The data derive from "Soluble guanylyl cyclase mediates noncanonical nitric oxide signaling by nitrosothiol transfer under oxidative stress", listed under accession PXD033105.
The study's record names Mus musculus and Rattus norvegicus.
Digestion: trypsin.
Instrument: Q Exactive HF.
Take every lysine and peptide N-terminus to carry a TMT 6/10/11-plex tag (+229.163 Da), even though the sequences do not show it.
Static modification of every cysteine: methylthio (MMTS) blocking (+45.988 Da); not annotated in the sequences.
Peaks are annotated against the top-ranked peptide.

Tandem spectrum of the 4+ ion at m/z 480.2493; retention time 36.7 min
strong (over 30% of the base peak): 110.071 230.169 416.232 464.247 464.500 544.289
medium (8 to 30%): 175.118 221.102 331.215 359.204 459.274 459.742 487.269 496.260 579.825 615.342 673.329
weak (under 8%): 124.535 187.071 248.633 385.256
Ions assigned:
mz,ion
175.118,y1 +R
416.232,b2 +EG
487.269,b3 +A
544.289,b4 +G
673.329,b5 +E
579.825,b7++ +QK
615.342,b8++ +A
359.204,y3-CH4SO
496.260,y4-CH4SO
331.215,a1
459.274,a3
464.247,precursor-CH4SO++++
187.071,int(GE)
110.071,immonium H
230.169,cleaved tag
464.500,precursor-CH4SO++++ iso1
Call: EGAGEQKAEHM(ox)TR
Probability correct: 99%
Chemical formula: C73[13C]8H134N22[15N]2O27S | Monoisotopic mass: 1916.9780 Da | Mass error: -5.2 ppm | Cleavages seen: 7 of 12 | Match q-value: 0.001 | Neutral mass: 1916.968 Da | Stretches of unproven order: E1-G2, Q6-K7, E9-T12